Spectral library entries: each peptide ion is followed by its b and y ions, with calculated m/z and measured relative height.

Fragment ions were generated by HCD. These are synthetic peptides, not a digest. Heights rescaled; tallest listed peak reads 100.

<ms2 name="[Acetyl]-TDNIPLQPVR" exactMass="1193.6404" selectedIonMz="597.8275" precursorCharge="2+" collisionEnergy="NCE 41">
<ms2>
<pt mz="175.119" ab="18.01" label="y_1"/>
<pt mz="259.092" ab="1.00" label="b_2"/>
<pt mz="355.221" ab="3.00" label="y_6^2"/>
<pt mz="371.240" ab="22.00" label="y_3"/>
<pt mz="373.135" ab="10.00" label="b_3"/>
<pt mz="486.219" ab="3.00" label="b_4"/>
<pt mz="499.299" ab="6.00" label="y_4"/>
<pt mz="612.383" ab="8.00" label="y_5"/>
<pt mz="709.436" ab="100.00" label="y_6"/>
<pt mz="822.520" ab="2.00" label="y_7"/>
</ms2>
</ms2>

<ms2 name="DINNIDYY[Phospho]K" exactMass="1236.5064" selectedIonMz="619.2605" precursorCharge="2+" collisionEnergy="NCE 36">
<ms2>
<pt mz="147.113" ab="56.01" label="y_1"/>
<pt mz="229.118" ab="35.01" label="b_2"/>
<pt mz="343.161" ab="15.00" label="b_3"/>
<pt mz="390.142" ab="100.00" label="y_2"/>
<pt mz="457.204" ab="13.00" label="b_4"/>
<pt mz="553.206" ab="73.00" label="y_3"/>
<pt mz="668.233" ab="75.98" label="y_4"/>
<pt mz="781.317" ab="21.00" label="y_5"/>
<pt mz="895.360" ab="11.00" label="y_6"/>
<pt mz="1009.403" ab="14.00" label="y_7"/>
</ms2>
</ms2>

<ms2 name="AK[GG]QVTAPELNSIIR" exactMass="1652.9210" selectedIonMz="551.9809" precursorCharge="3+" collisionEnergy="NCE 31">
<ms2>
<pt mz="175.119" ab="13.00" label="y_1"/>
<pt mz="288.203" ab="10.00" label="y_2"/>
<pt mz="314.182" ab="6.00" label="b_2"/>
<pt mz="321.682" ab="5.00" label="b_5^2"/>
<pt mz="401.287" ab="7.00" label="y_3"/>
<pt mz="405.727" ab="3.00" label="b_7^2"/>
<pt mz="442.241" ab="10.00" label="b_3"/>
<pt mz="470.248" ab="4.00" label="b_8^2"/>
<pt mz="471.274" ab="100.00" label="y_8^2"/>
<pt mz="488.319" ab="23.00" label="y_4"/>
<pt mz="506.793" ab="7.00" label="y_9^2"/>
<pt mz="526.790" ab="2.00" label="b_9^2"/>
<pt mz="541.309" ab="10.00" label="b_4"/>
<pt mz="583.812" ab="10.00" label="b_10^2"/>
<pt mz="602.362" ab="56.98" label="y_5"/>
<pt mz="627.328" ab="2.00" label="b_11^2"/>
<pt mz="713.394" ab="37.99" label="b_6"/>
<pt mz="715.446" ab="49.00" label="y_6"/>
<pt mz="844.489" ab="24.00" label="y_7"/>
<pt mz="939.489" ab="13.00" label="b_8"/>
<pt mz="941.541" ab="42.99" label="y_8"/>
<pt mz="1012.579" ab="4.00" label="y_9"/>
<pt mz="1052.573" ab="2.00" label="b_9"/>
<pt mz="1113.626" ab="2.00" label="y_10"/>
</ms2>
</ms2>

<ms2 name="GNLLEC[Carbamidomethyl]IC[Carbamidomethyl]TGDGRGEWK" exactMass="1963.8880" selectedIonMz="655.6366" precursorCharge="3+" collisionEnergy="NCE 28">
<ms2>
<pt mz="147.113" ab="4.00" label="y_1"/>
<pt mz="172.072" ab="29.00" label="b_2"/>
<pt mz="285.156" ab="27.00" label="b_3"/>
<pt mz="333.192" ab="9.00" label="y_2"/>
<pt mz="398.240" ab="4.00" label="b_4"/>
<pt mz="452.717" ab="1.00" label="y_8^2"/>
<pt mz="503.241" ab="2.00" label="y_9^2"/>
<pt mz="583.256" ab="18.01" label="y_10^2"/>
<pt mz="639.798" ab="12.00" label="y_11^2"/>
<pt mz="719.814" ab="46.00" label="y_12^2"/>
<pt mz="732.379" ab="7.00" label="y_6"/>
<pt mz="784.335" ab="100.00" label="y_13^2"/>
<pt mz="840.877" ab="79.00" label="y_14^2"/>
<pt mz="897.419" ab="15.00" label="y_15^2"/>
<pt mz="904.427" ab="5.00" label="y_8"/>
<pt mz="1005.475" ab="6.00" label="y_9"/>
<pt mz="1165.505" ab="10.00" label="y_10"/>
<pt mz="1278.590" ab="1.00" label="y_11"/>
</ms2>
</ms2>

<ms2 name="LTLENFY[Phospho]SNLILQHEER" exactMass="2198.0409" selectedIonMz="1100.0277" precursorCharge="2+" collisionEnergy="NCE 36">
<ms2>
<pt mz="175.119" ab="36.01" label="y_1"/>
<pt mz="215.139" ab="37.01" label="b_2"/>
<pt mz="304.162" ab="27.00" label="y_2"/>
<pt mz="433.204" ab="29.00" label="y_3"/>
<pt mz="457.266" ab="7.00" label="b_4"/>
<pt mz="570.263" ab="73.00" label="y_4"/>
<pt mz="698.322" ab="50.98" label="y_5"/>
<pt mz="811.406" ab="100.00" label="y_6"/>
<pt mz="924.490" ab="70.02" label="y_7"/>
<pt mz="1037.574" ab="34.01" label="y_8"/>
<pt mz="1151.617" ab="24.00" label="y_9"/>
<pt mz="1238.649" ab="66.02" label="y_10"/>
<pt mz="1481.678" ab="17.00" label="y_11"/>
<pt mz="1628.747" ab="6.00" label="y_12"/>
</ms2>
</ms2>

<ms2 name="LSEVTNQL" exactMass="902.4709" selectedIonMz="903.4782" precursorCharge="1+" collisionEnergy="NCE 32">
<ms2>
<pt mz="201.123" ab="43.48" label="b_2"/>
<pt mz="260.160" ab="50.73" label="y_2"/>
<pt mz="330.166" ab="100.00" label="b_3"/>
<pt mz="374.203" ab="15.94" label="y_3"/>
<pt mz="429.234" ab="37.67" label="b_4"/>
<pt mz="475.251" ab="18.84" label="y_4"/>
<pt mz="530.282" ab="14.49" label="b_5"/>
<pt mz="644.325" ab="15.94" label="b_6"/>
<pt mz="772.384" ab="24.63" label="b_7"/>
</ms2>
</ms2>

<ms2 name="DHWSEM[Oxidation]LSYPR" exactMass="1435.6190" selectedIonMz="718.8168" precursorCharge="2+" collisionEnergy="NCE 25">
<ms2>
<pt mz="253.093" ab="100.00" label="b_2"/>
<pt mz="272.172" ab="17.00" label="y_2"/>
<pt mz="435.235" ab="8.00" label="y_3"/>
<pt mz="439.172" ab="36.01" label="b_3"/>
<pt mz="522.267" ab="10.00" label="y_4"/>
<pt mz="526.204" ab="3.00" label="b_4"/>
<pt mz="592.774" ab="7.00" label="y_9^2"/>
<pt mz="635.351" ab="6.00" label="y_5"/>
<pt mz="655.247" ab="2.00" label="b_5"/>
<pt mz="661.303" ab="22.00" label="y_10^2"/>
<pt mz="782.387" ab="6.00" label="y_6"/>
<pt mz="802.282" ab="2.00" label="b_6"/>
<pt mz="911.429" ab="8.00" label="y_7"/>
<pt mz="915.367" ab="5.00" label="b_7"/>
<pt mz="998.461" ab="56.98" label="y_8"/>
<pt mz="1002.399" ab="3.00" label="b_8"/>
<pt mz="1165.462" ab="5.00" label="b_9"/>
<pt mz="1184.541" ab="79.00" label="y_9"/>
</ms2>
</ms2>

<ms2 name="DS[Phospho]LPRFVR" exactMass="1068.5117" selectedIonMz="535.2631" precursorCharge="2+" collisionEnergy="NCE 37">
<ms2>
<pt mz="175.119" ab="100.00" label="y_1"/>
<pt mz="274.187" ab="8.00" label="y_2"/>
<pt mz="337.708" ab="48.00" label="y_5^2"/>
<pt mz="394.250" ab="23.00" label="y_6^2"/>
<pt mz="421.256" ab="28.00" label="y_3"/>
<pt mz="577.357" ab="2.00" label="y_4"/>
<pt mz="674.410" ab="15.00" label="y_5"/>
</ms2>
</ms2>

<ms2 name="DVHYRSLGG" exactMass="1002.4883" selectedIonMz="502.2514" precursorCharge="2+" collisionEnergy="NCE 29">
<ms2>
<pt mz="133.061" ab="4.00" label="y_2"/>
<pt mz="215.103" ab="3.00" label="b_2"/>
<pt mz="336.167" ab="2.00" label="b_5^2"/>
<pt mz="352.162" ab="15.00" label="b_3"/>
<pt mz="379.683" ab="6.00" label="b_6^2"/>
<pt mz="395.204" ab="100.00" label="y_7^2"/>
<pt mz="436.225" ab="7.00" label="b_7^2"/>
<pt mz="444.738" ab="12.00" label="y_8^2"/>
<pt mz="464.735" ab="5.00" label="b_8^2"/>
<pt mz="489.278" ab="8.00" label="y_5"/>
<pt mz="515.225" ab="1.00" label="b_4"/>
<pt mz="652.341" ab="39.99" label="y_6"/>
<pt mz="758.358" ab="2.00" label="b_6"/>
<pt mz="789.400" ab="20.00" label="y_7"/>
<pt mz="871.442" ab="1.00" label="b_7"/>
</ms2>
</ms2>

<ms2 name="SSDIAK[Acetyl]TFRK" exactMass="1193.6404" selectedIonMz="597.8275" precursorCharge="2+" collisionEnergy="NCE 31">
<ms2>
<pt mz="147.113" ab="3.00" label="y_1"/>
<pt mz="175.071" ab="10.00" label="b_2"/>
<pt mz="290.098" ab="60.01" label="b_3"/>
<pt mz="303.214" ab="6.00" label="y_2"/>
<pt mz="361.221" ab="3.00" label="y_5^2"/>
<pt mz="396.740" ab="14.00" label="y_6^2"/>
<pt mz="403.182" ab="10.00" label="b_4"/>
<pt mz="450.282" ab="11.00" label="y_3"/>
<pt mz="453.282" ab="22.00" label="y_7^2"/>
<pt mz="474.219" ab="6.00" label="b_5"/>
<pt mz="510.795" ab="22.00" label="y_8^2"/>
<pt mz="551.330" ab="33.01" label="y_4"/>
<pt mz="554.311" ab="16.00" label="y_9^2"/>
<pt mz="644.325" ab="2.00" label="b_6"/>
<pt mz="721.436" ab="45.00" label="y_5"/>
<pt mz="792.473" ab="100.00" label="y_6"/>
<pt mz="905.557" ab="18.01" label="y_7"/>
<pt mz="1020.584" ab="18.99" label="y_8"/>
<pt mz="1048.542" ab="2.00" label="b_9"/>
<pt mz="1107.616" ab="1.00" label="y_9"/>
</ms2>
</ms2>